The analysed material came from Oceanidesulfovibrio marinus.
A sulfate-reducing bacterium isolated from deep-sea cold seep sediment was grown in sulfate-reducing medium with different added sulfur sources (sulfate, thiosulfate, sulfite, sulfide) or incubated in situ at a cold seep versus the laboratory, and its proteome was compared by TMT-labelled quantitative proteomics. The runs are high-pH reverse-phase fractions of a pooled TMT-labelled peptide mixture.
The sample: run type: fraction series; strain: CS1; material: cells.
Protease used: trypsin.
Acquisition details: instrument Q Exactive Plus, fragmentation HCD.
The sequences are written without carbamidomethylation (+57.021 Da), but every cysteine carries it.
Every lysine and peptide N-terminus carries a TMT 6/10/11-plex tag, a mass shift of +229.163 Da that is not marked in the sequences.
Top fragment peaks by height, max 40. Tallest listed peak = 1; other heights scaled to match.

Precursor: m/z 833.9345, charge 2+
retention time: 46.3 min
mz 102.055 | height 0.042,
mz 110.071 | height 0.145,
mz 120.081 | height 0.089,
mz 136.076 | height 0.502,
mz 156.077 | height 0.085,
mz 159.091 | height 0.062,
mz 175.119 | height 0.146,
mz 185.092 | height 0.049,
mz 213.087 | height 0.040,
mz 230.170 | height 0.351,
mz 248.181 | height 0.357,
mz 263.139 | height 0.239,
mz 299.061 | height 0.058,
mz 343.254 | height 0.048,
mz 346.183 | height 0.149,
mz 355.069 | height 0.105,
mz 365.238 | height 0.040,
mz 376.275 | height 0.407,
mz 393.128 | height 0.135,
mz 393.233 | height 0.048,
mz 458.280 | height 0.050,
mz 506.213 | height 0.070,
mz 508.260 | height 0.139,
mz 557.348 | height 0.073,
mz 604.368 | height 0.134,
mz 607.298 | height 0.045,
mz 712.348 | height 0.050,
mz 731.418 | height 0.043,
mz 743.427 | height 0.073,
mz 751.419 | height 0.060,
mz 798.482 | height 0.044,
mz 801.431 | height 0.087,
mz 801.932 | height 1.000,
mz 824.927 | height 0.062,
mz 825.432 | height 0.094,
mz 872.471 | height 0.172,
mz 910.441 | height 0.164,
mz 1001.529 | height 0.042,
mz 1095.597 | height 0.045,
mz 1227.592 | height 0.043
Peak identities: immonium F (120.081) | immonium Y (136.076) | intact tag (230.170) | a1 (365.238) | y1 (376.275) | b1 (393.233) | b2 (508.260) | b4 (712.348) | parent-CH4SO 2+ (801.932) | parent-H2O 2+ (824.927) | b5 (825.432) | y8-CH4SO (1095.597) | b9-CH4SO (1227.592)
Proposed sequence: YDGFLGFM(ox)DK
Confidence in the match: firm, 99%
Molecular formula: C72[13C]8H117N13[15N]2O21S | Monoisotopic mass: 1665.8478 Da | Precursor mass error: +4.0 ppm | Explained intensity: 51% | Backbone bonds with an ion: 5 of 9 | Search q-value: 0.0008 | Measured neutral mass: 1665.854 Da | Stretches of unproven order: G3-F4, G6-D9